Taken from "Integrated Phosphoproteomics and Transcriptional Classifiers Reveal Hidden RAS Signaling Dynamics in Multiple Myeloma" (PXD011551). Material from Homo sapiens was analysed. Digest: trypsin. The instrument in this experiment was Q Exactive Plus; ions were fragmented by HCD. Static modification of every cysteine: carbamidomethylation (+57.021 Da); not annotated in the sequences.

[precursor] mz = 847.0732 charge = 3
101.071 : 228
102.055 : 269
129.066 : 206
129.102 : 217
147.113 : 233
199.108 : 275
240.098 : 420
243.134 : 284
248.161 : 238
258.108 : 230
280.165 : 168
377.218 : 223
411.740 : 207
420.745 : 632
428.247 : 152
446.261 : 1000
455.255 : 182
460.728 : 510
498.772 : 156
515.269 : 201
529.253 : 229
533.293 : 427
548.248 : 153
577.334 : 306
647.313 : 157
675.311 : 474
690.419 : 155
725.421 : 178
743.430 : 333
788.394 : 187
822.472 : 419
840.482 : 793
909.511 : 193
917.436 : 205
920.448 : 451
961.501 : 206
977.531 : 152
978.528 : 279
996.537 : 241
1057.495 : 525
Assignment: TPS[+79.9663]PLVLEGTIEQSS[+79.9663]PPLSPTTK [moderate]; alternatively TPS[+79.9663]PLVLEGTIEQSSPPLS[+79.9663]PTTK [very low]; alternatively T[+79.9663]PSPLVLEGTIEQSS[+79.9663]PPLSPTTK [very low]
The site of the modification is ambiguous.
Protein match: Lymphocyte-specific protein 1 (LSP1, P33241); Position in protein: 175-197; Measured neutral mass: 2538.198 Da
Annotation, taking the likeliest candidate: 446.261: y4; 840.482: y8; 420.745: y8(2+); 1057.495: b10-H2O; 675.311: b6; 533.293: y5; 240.098: EQ-H2O internal; 822.472: y8-H2O; 743.430: y7; 577.334: b6-H3PO4; 243.134: LE internal; 199.108: b2; 102.055: imm(E); 996.537: y10-H3PO4; 248.161: y2; 147.113: y1; 258.108: EQ internal; 101.071: imm(Q); 129.102: y1-H2O; 411.740: y8-H2O(2+); 917.436: b8; 909.511: y9-H3PO4; 788.394: b7; 455.255: y9-H3PO4(2+); 725.421: y7-H2O; 647.313: a6; 498.772: y10-H3PO4(2+); 690.419: b7-H3PO4; 428.247: y4-H2O; 977.531: b10-H3PO4